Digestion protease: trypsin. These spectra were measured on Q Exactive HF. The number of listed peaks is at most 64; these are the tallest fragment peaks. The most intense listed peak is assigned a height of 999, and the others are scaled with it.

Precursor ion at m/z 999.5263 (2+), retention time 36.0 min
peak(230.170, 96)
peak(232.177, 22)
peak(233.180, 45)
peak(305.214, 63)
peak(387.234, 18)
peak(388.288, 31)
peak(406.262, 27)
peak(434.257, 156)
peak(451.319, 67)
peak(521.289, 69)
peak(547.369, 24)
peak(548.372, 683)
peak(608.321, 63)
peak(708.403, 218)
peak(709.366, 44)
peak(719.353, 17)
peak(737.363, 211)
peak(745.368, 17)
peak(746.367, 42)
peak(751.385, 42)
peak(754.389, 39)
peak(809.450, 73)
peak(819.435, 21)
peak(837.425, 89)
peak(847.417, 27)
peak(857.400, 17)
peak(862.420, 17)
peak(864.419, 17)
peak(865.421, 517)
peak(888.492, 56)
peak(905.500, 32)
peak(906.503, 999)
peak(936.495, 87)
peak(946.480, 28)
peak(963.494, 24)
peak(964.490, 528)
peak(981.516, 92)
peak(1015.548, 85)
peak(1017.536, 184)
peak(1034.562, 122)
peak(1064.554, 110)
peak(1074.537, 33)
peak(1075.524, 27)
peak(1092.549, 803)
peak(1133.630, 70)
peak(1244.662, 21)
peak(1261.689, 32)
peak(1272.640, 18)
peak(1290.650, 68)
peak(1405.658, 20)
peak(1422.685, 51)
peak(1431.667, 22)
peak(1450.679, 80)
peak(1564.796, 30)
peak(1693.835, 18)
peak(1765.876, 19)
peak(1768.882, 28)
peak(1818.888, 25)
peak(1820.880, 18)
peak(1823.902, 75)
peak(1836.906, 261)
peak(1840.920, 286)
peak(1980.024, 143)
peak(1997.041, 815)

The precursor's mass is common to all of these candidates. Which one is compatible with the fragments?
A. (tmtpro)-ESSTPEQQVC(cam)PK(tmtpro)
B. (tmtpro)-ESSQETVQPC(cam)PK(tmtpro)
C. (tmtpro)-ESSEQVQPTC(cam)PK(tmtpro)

C: (tmtpro)-ESSEQVQPTC(cam)PK(tmtpro). Match counts for b and y ions: 10 for A, 11 for B and 18 for C.

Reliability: high, 99%
Peaks accounted for:
305.214  intact tag
406.262  a_1
434.257  b_1
451.319  y_1
521.289  b_2
548.372  y_2
608.321  b_3
708.403  y_3
709.366  a_4
719.353  b_4-H2O
737.363  b_4
809.450  y_4
837.425  a_5
847.417  b_5-H2O
865.421  b_5
888.492  y_5-H2O
906.503  y_5
936.495  a_6
946.480  b_6-H2O
964.490  b_6
1017.536  y_6-NH3
1034.562  y_6
1064.554  a_7
1074.537  b_7-H2O
1075.524  b_7-NH3
1092.549  b_7
1133.630  y_7
1244.662  y_8-NH3
1261.689  y_8
1272.640  b_9-H2O
1290.650  b_9
1422.685  a_10
1450.679  b_10
1564.796  y_11